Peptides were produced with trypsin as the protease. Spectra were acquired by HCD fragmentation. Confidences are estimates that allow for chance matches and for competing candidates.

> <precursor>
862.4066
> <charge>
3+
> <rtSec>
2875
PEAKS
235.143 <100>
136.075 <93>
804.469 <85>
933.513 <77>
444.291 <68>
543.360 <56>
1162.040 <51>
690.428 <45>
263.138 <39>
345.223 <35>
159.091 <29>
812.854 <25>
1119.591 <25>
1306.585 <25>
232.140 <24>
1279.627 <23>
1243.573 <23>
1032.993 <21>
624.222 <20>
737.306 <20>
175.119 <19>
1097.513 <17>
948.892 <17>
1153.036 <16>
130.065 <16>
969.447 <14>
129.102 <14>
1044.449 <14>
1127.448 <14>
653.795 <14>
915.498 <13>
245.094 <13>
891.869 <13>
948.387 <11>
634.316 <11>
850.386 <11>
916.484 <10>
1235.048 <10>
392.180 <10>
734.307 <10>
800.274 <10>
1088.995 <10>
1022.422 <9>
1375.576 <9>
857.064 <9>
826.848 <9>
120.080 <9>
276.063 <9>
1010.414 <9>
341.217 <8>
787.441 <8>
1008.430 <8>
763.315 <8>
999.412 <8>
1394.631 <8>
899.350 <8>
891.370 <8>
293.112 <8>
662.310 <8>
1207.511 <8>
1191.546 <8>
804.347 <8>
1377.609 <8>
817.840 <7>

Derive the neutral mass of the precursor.
Take the m/z, subtract 1.00728, multiply what remains by 3, and you get 2584.198 Da.

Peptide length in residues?
It has 20 residues.

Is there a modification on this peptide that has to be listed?
Yes, it bears carbamidomethylation on C11.

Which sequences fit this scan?
VYEEKREQEDC[Carbamidomethyl]WENFVVLGR [99%]

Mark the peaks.
120.08 immonium F | 136.08 immonium Y | 159.09 immonium W | 175.12 y1 | 232.14 y2 | 235.14 a2 | 263.14 b2 | 276.06 internal DC[Carbamidomethyl] | 293.11 internal YE | 345.22 y3 | 392.18 b3 | 444.29 y4 | 543.36 y5 | 653.80 b10 2+ | 690.43 y6 | 787.44 y7-NH3 | 804.47 y7 | 817.84 b12-H2O 2+ | 826.85 b12 2+ | 891.37 b13 2+ | 891.87 b13 2+ M+1 | 915.50 y8-H2O | 916.48 y8-NH3 | 933.51 y8 | 948.39 b14 2+ | 948.89 b14 2+ M+1 | 1032.99 y16 2+ | 1089.00 y17-NH3 2+ | 1097.51 y17 2+ | 1119.59 y9 | 1153.04 y18-H2O 2+ | 1162.04 y18 2+ | 1191.55 b9 | 1235.05 y19-NH3 2+ | 1243.57 y19 2+ | 1279.63 y10 | 1306.59 b10 | 1377.61 y11-NH3 | 1394.63 y11

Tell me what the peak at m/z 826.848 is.
The peak at m/z 826.848 is the ion b12 2+, which here means the first 12 residues (VYEEKREQEDCW), charge 2+.

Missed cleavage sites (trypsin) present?
Yes, 2; the enzyme did not cut after K5 and R6.